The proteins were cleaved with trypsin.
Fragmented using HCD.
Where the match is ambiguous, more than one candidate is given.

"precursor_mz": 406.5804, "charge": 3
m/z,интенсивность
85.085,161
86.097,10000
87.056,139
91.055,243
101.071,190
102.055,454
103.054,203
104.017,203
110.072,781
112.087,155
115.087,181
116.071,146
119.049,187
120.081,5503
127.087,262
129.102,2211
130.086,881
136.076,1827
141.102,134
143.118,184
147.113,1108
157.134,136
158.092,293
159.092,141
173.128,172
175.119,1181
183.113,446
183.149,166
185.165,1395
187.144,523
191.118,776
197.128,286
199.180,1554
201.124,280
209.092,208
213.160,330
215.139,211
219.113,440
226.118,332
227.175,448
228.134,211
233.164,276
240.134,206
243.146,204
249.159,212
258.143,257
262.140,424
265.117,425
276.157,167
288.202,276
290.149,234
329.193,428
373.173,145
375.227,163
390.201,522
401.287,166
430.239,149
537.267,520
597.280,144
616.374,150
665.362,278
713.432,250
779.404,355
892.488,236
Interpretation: VLILNKFNEK, 0.99
Mods: none
Calculated monoisotopic mass: 1216.7180 Da
Precursor error: +1.2 ppm
Intensity explained: 66%
Cleavages seen: 8 of 9
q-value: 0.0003
Order taken from the database: V1-L2
Peaks accounted for: 86.097: imm(L/I), 87.056: imm(N), 102.055: imm(E), 120.081: imm(F), 129.102: y1-H2O, 130.086: y1-NH3, 147.113: y1, 185.165: a2, 199.180: internal LI-CO, 213.160: b2, 227.175: internal LI, 228.134: internal LN, 243.146: internal NK, 258.143: y2-H2O, 276.157: y2, 373.173: y3-NH3, 390.201: y3, 537.267: y4, 665.362: y5, 779.404: y6, 892.488: y7